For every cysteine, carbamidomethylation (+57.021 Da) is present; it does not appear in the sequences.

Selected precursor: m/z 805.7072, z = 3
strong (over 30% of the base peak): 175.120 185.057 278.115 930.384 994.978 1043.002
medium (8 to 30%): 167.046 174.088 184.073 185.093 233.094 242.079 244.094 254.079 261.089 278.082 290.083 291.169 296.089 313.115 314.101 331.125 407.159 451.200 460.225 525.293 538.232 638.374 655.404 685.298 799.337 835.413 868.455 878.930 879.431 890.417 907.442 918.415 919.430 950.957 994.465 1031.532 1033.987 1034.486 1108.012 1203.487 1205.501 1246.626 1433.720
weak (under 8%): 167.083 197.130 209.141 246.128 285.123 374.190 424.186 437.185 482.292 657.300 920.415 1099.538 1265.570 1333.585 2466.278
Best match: NSEPSSGSGYWNTYTELPNRR [fairly confident]
Modifications: none | Calculated monoisotopic mass: 2414.0887 Da | Precursor mass error: +4.6 ppm | Organism: Mus musculus | Neutral mass: 2414.100 Da | Order taken from the database: N1-E3, G9-E16, L17-R20
Annotated peaks:
1043.002: y18^2+
185.057: b2-17
175.120: y1
331.125: b3
313.115: b3-18
994.465: y17^2+
950.957: y16^2+
174.088: a2
1034.486: y18-17^2+
314.101: b3-17
525.293: y4-17
907.442: y15^2+
184.073: b2-18
879.431: y14^2+ isotope
1031.532: y8-17
655.404: y5
1033.987: y18-18^2+
1246.626: y10-17
835.413: y13^2+
185.093: internal PS
638.374: y5-17
878.930: y14^2+
167.083: internal PS-18

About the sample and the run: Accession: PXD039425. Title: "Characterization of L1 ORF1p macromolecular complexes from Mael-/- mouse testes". Biological source: Mus musculus. The digesting enzyme was trypsin. Instrument = Q Exactive; fragmentation = HCD.